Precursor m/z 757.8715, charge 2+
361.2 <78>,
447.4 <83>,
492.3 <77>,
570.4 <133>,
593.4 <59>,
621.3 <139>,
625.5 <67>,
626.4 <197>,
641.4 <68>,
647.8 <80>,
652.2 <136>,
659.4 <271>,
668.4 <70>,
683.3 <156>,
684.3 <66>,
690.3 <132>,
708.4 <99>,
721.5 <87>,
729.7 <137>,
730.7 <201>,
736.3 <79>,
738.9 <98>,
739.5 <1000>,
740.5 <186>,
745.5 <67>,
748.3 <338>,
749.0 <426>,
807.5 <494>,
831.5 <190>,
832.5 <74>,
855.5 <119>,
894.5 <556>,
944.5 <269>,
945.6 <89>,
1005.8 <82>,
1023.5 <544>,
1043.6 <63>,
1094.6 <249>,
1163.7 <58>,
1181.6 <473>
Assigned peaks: 894.5 = y8; 1023.5 = y9; 807.5 = y7; 1181.6 = y11; 749.0 = precursor-H2O++; 1094.6 = y10; 621.3 = b6; 690.3 = b7-H2O; 708.4 = b7; 647.8 = y12++; 361.2 = y3; 492.3 = b5; 593.4 = a6; 1163.7 = y11-H2O
Candidate peptides:
- YGISAESPSFDLTK - secure, 99%
Elemental formula: C68H103N15O24
Theoretical neutral mass: 1513.7300 Da
Mass error: -1.1 ppm
Explained intensity: 44%
Backbone bonds with an ion: 7 of 13
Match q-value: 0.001
Precursor neutral mass: 1513.728 Da
Residues whose order the peaks leave open: Y1-G2, P8-D11, L12-K14

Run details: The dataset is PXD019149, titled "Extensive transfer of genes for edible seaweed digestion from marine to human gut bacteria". The sample was sourced from Bacteroides thetaiotaomicron. Protease: trypsin. Mass spectrometer: LTQ Orbitrap Classic. Low-resolution MS/MS; allow 0.5 m/z on fragment masses.